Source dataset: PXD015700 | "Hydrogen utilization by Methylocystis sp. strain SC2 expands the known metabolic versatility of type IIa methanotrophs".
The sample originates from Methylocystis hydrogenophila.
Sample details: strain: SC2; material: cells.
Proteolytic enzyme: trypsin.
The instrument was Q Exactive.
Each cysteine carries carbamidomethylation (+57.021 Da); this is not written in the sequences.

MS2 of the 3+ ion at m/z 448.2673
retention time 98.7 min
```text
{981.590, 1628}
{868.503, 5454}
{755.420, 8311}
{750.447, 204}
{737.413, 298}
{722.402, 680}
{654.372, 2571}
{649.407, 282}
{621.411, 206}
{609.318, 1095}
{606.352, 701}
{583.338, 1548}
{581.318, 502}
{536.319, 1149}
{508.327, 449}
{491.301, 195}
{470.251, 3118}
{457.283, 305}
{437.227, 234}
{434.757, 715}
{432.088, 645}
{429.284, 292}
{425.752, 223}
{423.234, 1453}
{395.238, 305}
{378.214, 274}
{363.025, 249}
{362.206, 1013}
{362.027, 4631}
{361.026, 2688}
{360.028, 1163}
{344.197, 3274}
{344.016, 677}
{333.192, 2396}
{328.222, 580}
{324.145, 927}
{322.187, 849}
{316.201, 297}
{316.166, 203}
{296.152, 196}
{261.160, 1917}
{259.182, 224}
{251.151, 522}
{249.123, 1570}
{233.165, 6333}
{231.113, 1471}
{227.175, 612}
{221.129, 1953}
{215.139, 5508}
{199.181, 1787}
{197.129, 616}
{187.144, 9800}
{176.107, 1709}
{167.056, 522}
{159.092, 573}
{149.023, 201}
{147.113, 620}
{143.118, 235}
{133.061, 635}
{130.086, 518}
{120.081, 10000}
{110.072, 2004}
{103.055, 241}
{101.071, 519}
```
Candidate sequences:
1. IFTLITALHWK (fairly high, 90%)
2. LFTLITALHWK (very low, 5%)
The sequence fits with Ile and with Leu.
Mods: none
Molecular formula: C67H103N15O14
Theoretical neutral mass: 1341.7809 Da
Precursor error: -0.6 ppm
Intensity explained: 81%
Stretches of unproven order: I1-F2
Interpreted peaks (best match): 110.072 = Imm-H, 120.081 = Imm-F, 130.086 = y1-NH3, 147.113 = y1, 159.092 = Imm-W, 187.144 = internal TL-CO, 197.129 = internal TL-H2O, 199.181 = internal LI-CO, 215.139 = internal TL, 221.129 = internal FT-CO, 227.175 = internal LI, 231.113 = internal FT-H2O, 233.165 = a2, 249.123 = internal FT, 251.151 = internal LH, 261.160 = b2, 296.152 = internal HW-CO, 316.166 = y2-NH3, 322.187 = internal ALH, 324.145 = internal HW, 328.222 = internal TLI, 333.192 = y2, 344.197 = b3-H2O, 362.206 = b3, 378.214 = y6²⁺, 423.234 = internal TALH, 425.752 = y7-H2O²⁺, 434.757 = y7²⁺, 437.227 = internal LHW, 457.283 = b4-H2O, 470.251 = y3, 491.301 = y8²⁺, 583.338 = y4, 606.352 = y10-H2O²⁺, 654.372 = y5, 737.413 = y6-H2O, 755.420 = y6, 868.503 = y7, 981.590 = y8